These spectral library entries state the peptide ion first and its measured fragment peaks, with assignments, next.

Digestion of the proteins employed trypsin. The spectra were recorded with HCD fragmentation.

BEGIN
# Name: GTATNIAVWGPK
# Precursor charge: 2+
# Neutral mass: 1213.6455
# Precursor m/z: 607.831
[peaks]
110.071 (131)
120.081 (438)
129.102 (356) [y1-H2O]
130.086 (125) [y1-NH3]
131.081 (161) [a2]
133.043 (192)
136.076 (792)
141.066 (252) [b2-H2O]
147.113 (387) [y1]
157.133 (176) [IA-CO internal]
159.076 (187) [b2]
175.119 (130)
185.128 (301) [IA internal]
200.139 (202) [NI-CO internal]
201.123 (164)
212.102 (324) [b3-H2O]
216.098 (126) [TN internal]
221.092 (400)
228.134 (136) [NI internal]
244.165 (179) [y2]
294.181 (603)
301.187 (422) [y3]
314.170 (281)
334.177 (164)
362.202 (211)
405.213 (217)
410.166 (127)
423.225 (137)
487.266 (566) [y4]
548.270 (142)
586.334 (311) [y5]
657.371 (999) [y6]
663.293 (258)
734.327 (438)
770.455 (463) [y7]
881.398 (466)
884.496 (505) [y8]
985.541 (293) [y9]
1051.499 (141)
1056.586 (126) [y10]
END
Conf.: almost certain

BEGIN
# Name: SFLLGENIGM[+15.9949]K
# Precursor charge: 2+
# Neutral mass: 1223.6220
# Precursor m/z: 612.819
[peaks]
110.072 (65)
120.081 (227) [imm. F]
129.102 (87) [y1-H2O]
130.065 (43)
136.076 (147)
147.113 (98) [y1]
169.097 (42)
174.066 (150)
199.180 (207) [LL-CO internal]
207.113 (804) [a2]
227.176 (68) [LL internal]
229.155 (62)
233.165 (46)
235.107 (999) [b2]
244.166 (64)
249.159 (93)
287.171 (46) [y3-CH4SO]
294.147 (55) [y2]
298.118 (111)
303.171 (62)
348.191 (408) [b3]
351.169 (174) [y3]
400.254 (44) [y4-CH4SO]
414.197 (48) [LGEN internal]
464.252 (54) [y4]
514.297 (49) [y5-CH4SO]
578.296 (79) [y5]
643.340 (43) [y6-CH4SO]
700.361 (457) [y7-CH4SO]
707.338 (68) [y6]
739.378 (53)
764.360 (590) [y7]
813.446 (286) [y8-CH4SO]
877.442 (370) [y8]
911.424 (198)
926.529 (150) [y9-CH4SO]
948.491 (63)
990.530 (154) [y9]
991.517 (48)
993.477 (75)
END
Conf.: almost certain

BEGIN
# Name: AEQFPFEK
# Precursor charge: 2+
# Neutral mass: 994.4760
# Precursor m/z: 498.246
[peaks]
101.071 (362) [imm. Q]
102.055 (286) [imm. E]
110.072 (169)
120.081 (291) [imm. F]
129.102 (230) [y1-H2O]
130.086 (108) [y1-NH3]
136.076 (186)
141.102 (78)
147.113 (217) [y1]
155.081 (280)
159.092 (94)
159.113 (117)
170.060 (70)
173.092 (808) [a2]
175.119 (123)
197.129 (65)
201.087 (405) [b2]
207.113 (111)
217.133 (127) [FP-CO internal]
231.113 (95)
240.098 (100)
245.128 (174) [FP internal]
248.140 (70)
258.145 (125) [y2-H2O]
260.641 (160) [y4²⁺]
276.157 (190) [y2]
329.145 (135) [b3]
356.163 (74) [PFE-H2O internal]
374.170 (250) [PFE internal]
389.201 (158) [y6-H2O²⁺]
423.223 (175) [y3]
520.276 (999) [y4]
649.333 (78) [y5-H2O]
667.345 (380) [y5]
680.336 (84)
760.477 (79)
777.394 (121) [y6-H2O]
778.377 (320) [y6-NH3]
779.389 (80)
795.401 (165) [y6]
END
Conf.: almost certain

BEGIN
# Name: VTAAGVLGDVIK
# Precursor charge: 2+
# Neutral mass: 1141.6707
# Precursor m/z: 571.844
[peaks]
110.072 (335)
115.087 (227) [AA-CO internal]
120.081 (999)
129.103 (261) [y1-H2O]
130.087 (119) [y1-NH3]
136.076 (607)
143.082 (163) [AA internal]
143.118 (86)
147.112 (225) [y1]
155.082 (133) [TA-H2O internal]
171.149 (108)
173.092 (124) [TA internal]
173.129 (455) [a2]
175.119 (129)
183.113 (356) [b2-H2O]
183.150 (146)
185.165 (152) [VL-CO internal]
197.129 (108)
199.180 (218)
201.123 (306) [b2]
211.145 (98)
213.160 (80) [VL internal]
227.176 (160)
242.150 (83)
244.095 (93)
246.183 (79)
254.150 (355) [b3-H2O]
258.147 (123)
272.162 (83) [b3]
421.734 (113)
517.302 (119)
531.316 (162) [y5]
644.398 (251) [y6]
702.908 (92)
800.491 (381) [y8]
845.962 (85)
871.528 (297) [y9]
915.525 (132)
942.560 (340) [y10]
1043.608 (107) [y11]
END
Conf.: almost certain